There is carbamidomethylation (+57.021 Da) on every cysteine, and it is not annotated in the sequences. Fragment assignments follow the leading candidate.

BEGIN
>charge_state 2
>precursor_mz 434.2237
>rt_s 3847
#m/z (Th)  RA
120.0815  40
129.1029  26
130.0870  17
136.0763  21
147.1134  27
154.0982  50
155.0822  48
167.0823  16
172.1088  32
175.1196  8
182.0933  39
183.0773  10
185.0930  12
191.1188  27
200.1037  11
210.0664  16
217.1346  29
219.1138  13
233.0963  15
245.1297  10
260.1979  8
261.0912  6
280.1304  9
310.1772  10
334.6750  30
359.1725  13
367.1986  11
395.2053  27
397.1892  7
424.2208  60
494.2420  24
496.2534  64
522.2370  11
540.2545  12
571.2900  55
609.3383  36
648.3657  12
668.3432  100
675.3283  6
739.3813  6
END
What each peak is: 147.1134 y1 +K, 310.1772 y2 +Y, 367.1986 y3 +G, 424.2208 y4 +G, 571.2900 y5 +F, 668.3432 y6 +P, 334.6750 y6++, 739.3813 y7 +A, 200.1037 b2 +QA, 129.1029 y1-H2O, 130.0870 y1-NH3, 182.0933 b2-H2O, 183.0773 b2-NH3, 280.1304 b3-NH3, 540.2545 b6-H2O, 172.1088 a2, 217.1346 int(PF-CO), 245.1297 int(PF), 359.1725 int(PFGG), 522.2370 int(PFGGY), 120.0815 F immonium, 136.0763 Y immonium
Best hit: QAPFGGYK (99%)
Modifications: none; Molecular formula: C41H58N10O11; Calculated monoisotopic mass: 866.4287 Da; Precursor error: +4.8 ppm; Explained intensity: 59%; Cleavages seen: 7 of 7; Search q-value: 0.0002; Observed mass: 866.433 Da; Order taken from the database: none

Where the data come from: Sample organism: Drosophila melanogaster. The proteins had been digested by trypsin. MS2 fragmentation method: HCD.